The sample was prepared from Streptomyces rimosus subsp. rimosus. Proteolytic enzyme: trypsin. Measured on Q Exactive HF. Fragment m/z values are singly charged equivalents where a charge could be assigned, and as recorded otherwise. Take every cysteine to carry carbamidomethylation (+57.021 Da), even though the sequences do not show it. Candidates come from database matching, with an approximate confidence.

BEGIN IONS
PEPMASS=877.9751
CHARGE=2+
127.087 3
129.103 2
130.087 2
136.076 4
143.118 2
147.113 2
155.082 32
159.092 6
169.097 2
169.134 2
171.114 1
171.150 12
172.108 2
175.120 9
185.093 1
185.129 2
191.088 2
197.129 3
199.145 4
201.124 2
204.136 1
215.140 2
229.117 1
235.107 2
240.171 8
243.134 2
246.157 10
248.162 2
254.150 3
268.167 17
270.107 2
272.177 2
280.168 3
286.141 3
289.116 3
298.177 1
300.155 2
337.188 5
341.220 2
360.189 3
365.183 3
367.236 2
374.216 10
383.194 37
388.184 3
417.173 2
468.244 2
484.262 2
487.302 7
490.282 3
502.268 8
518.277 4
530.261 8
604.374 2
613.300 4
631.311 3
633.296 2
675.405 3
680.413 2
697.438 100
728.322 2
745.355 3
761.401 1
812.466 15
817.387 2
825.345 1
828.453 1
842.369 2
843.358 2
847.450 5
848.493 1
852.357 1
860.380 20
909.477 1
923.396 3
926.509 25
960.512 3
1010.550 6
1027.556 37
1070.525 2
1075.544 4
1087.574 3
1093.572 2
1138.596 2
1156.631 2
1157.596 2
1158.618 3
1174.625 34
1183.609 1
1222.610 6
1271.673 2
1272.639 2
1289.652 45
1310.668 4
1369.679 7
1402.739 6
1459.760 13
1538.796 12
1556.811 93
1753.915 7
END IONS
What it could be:
- VVPGIDFTNDPLLQAR - confident
Modified residues: none | Molecular formula: C79H127N21O24 | Monoisotopic mass: 1753.9363 Da | Mass error: -0.4 ppm | Matched intensity: 73% | Cleavages seen: 13 of 15 | Organism: Streptomyces rimosus | Cleavage: one end was not made by the enzyme
Explained peaks: 175.120 (y(1)) | 246.157 (y(2)) | 374.216 (y(3)) | 487.302 (y(4)) | 697.438 (y(6)) | 812.466 (y(7)) | 926.509 (y(8)) | 1027.556 (y(9)) | 1174.625 (y(10)) | 1289.652 (y(11)) | 1402.739 (y(12)) | 1459.760 (y(13)) | 1556.811 (y(14)) | 199.145 (b(2)) | 680.413 (y(6)-NH3) | 909.477 (y(8)-NH3) | 1157.596 (y(10)-NH3) | 1538.796 (y(14)-H2O) | 171.150 (a(2)) | 127.087 (internal PG-CO) | 143.118 (internal GI-CO) | 155.082 (internal PG) | 169.134 (internal VP-CO) | 171.114 (internal GI) | 197.129 (internal VP) | 201.124 (internal ID-CO) | 229.117 (internal ID) | 254.150 (internal VPG) | 268.167 (internal PGI) | 286.141 (internal GID) | 367.236 (internal VPGI) | 383.194 (internal PGID) | 530.261 (internal PGIDF) | 631.311 (internal PGIDFT)